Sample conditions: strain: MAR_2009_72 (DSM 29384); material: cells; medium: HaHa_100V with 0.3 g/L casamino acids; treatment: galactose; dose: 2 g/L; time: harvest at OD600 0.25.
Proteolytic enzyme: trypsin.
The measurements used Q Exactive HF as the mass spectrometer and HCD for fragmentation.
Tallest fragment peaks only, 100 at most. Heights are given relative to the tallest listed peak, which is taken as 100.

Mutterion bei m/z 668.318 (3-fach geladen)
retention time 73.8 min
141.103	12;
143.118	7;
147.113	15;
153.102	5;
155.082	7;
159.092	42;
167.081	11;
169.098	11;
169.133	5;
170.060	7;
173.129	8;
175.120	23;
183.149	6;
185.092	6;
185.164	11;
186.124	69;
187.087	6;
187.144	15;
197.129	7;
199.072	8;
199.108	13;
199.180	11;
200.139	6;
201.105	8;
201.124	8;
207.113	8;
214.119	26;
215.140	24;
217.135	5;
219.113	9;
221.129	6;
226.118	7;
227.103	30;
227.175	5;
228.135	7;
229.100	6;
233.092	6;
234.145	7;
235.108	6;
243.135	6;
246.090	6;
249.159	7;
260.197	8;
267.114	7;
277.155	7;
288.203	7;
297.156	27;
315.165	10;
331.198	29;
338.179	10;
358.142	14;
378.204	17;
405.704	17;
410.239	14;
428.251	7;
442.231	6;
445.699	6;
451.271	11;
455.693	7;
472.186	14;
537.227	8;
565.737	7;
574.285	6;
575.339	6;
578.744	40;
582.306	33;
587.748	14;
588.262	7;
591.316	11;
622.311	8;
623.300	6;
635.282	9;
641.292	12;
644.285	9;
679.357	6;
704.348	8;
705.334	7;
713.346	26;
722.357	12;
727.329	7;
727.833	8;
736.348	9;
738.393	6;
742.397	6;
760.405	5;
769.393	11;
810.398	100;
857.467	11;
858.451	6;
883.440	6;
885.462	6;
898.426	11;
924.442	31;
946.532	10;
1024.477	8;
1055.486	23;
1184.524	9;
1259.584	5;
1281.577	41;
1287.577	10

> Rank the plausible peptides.
  NVTLYMPEMNPMMIYR [fairly high]

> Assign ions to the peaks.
{"810.398": "y6", "186.124": "a2", "1281.577": "y10", "582.306": "y4", "924.442": "y7", "227.103": "int PE", "297.156": "b3-18", "214.119": "b2", "713.346": "y5", "215.140": "int TL", "175.120": "y1", "1055.486": "y8", "405.704": "y6^2", "378.204": "int TLY", "187.144": "int TL-28", "472.186": "int PEMN", "358.142": "int MPE", "410.239": "b4-18", "199.108": "int PE-28", "722.357": "b6", "641.292": "y10^2", "451.271": "y3", "591.316": "b5", "315.165": "b3", "338.179": "y2", "1184.524": "y9", "173.129": "int VT-28", "201.124": "int VT", "704.348": "b6-18", "201.105": "int MP-28", "249.159": "int LY-28", "705.334": "b6-17", "428.251": "b4", "277.155": "int LY", "197.129": "int TL-18", "229.100": "int MP", "246.090": "int MN", "574.285": "b5-17"}

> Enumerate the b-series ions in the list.
b2, b3, b4, b5 and b6.

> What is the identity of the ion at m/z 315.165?
The annotation at m/z 315.165 is b3, which stands for the first 3 residues (NVT), charge 1+.

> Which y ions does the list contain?
y1, y2, y3, y4, y5, y6, y7, y8, y9 and y10.